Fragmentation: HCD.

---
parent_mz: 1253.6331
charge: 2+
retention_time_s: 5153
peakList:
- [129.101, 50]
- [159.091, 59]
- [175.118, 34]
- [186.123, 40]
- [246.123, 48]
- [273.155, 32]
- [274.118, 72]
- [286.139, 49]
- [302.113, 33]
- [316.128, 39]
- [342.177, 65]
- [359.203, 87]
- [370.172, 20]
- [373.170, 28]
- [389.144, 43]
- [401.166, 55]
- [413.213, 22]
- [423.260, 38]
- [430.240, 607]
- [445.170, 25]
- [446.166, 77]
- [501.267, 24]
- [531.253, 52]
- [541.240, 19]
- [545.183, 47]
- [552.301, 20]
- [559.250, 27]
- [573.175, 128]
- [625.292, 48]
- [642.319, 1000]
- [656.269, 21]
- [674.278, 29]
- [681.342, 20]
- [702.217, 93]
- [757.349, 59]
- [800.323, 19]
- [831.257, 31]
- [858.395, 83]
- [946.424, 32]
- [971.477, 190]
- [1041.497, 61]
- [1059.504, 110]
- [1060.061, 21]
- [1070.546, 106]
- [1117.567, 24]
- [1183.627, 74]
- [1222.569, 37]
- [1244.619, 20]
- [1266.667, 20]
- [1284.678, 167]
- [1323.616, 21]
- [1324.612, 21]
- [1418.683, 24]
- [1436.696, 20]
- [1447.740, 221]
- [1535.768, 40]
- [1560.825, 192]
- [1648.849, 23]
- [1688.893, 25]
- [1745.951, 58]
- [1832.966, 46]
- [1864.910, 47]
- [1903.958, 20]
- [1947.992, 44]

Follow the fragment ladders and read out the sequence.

The precursor, m/z 1253.6331 with charge state 2+, has neutral mass 2505.252 Da.

Series: y; read from: C-terminus; start: water plus a proton (19.018):
y1 175.118: +156.100 = R
y3 359.203: +184.085 = a gap (could be P + S, in either order)
y4 430.240: +71.037 = A
y6 642.319: +212.079 = a gap (could be D + P, in either order)
y7 757.349: +115.030 = D
y8 858.395: +101.046 = T
y9 971.477: +113.082 = L/I
y10 1070.546: +99.069 = V
y11 1183.627: +113.081 = L/I
y12 1284.678: +101.051 = T
y13 1447.740: +163.062 = Y
y14 1560.825: +113.085 = L/I
y16 1745.951: +185.126 = a gap (could be G + K, in either order)
y17 1832.966: +87.015 = S
y18 1947.992: +115.026 = D
Whole peptide (MH+) minus the last y ion: 558.27 = a gap of unknown composition

Take a proton (1.007) as the start and read the b series from the N-terminus:
b2 274.118: +273.111 = a gap (could be C(+57.02) + L/I, or S + W, in either order)
b3 389.144: +115.026 = D
b4 446.166: +57.022 = G
b5 559.250: +113.084 = L/I
b6 674.278: +115.028 = D
b(n) 946.424: +272.146 = a gap of unknown composition
b(n) 1059.504: +113.080 = L/I
b(n) 1222.569: +163.065 = Y
b(n) 1323.616: +101.047 = T
b(n) 1436.696: +113.080 = L/I
b(n) 1535.768: +99.072 = V
b(n) 1648.849: +113.081 = L/I

Putting the steps together: (273.111 Da)DGLDS(185.126 Da)LYTLVLTD(212.079 Da)A(184.085 Da)R. This is not a full sequence. Read L as L or I.

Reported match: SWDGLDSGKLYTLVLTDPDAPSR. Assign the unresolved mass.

273.111 = SW (calculated 273.111)
185.126 = GK (calculated 185.116)
212.079 = PD (calculated 212.080)
184.085 = PS (calculated 184.085)
Whole peptide: calculated 2505.239 Da, measured 2505.252.

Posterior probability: 0.99
Ions assigned: y6 = 642.319; y4 = 430.240; y13 = 1447.740; y14 = 1560.825; y9 = 971.477; y12 = 1284.678; b10 = 1059.504; y10 = 1070.546; y3 = 359.203; y8 = 858.395; b4 = 446.166; y11 = 1183.627; b2 = 274.118; y3-NH3 = 342.177; b10-H2O = 1041.497; y7 = 757.349; imm(W) = 159.091; y16 = 1745.951; internal DGLD = 401.166; a5 = 531.253; internal DGL = 286.139; y6-NH3 = 625.292; a2 = 246.123; y17 = 1832.966; y18 = 1947.992; b3 = 389.144; b14 = 1535.768; internal GK = 186.123; b11 = 1222.569; y1 = 175.118; internal WD = 302.113; b9 = 946.424; internal SGK = 273.155; b6 = 674.278; internal GLDS = 373.170; b5 = 559.250; b13-H2O = 1418.683; b15 = 1648.849; y4-NH3 = 413.213; b6-H2O = 656.269; b12 iso1 = 1324.612; b12 = 1323.616; b13 = 1436.696; prec-H2O++ = 1244.619; y12-H2O = 1266.667; b5-H2O = 541.240; b8-H2O = 800.323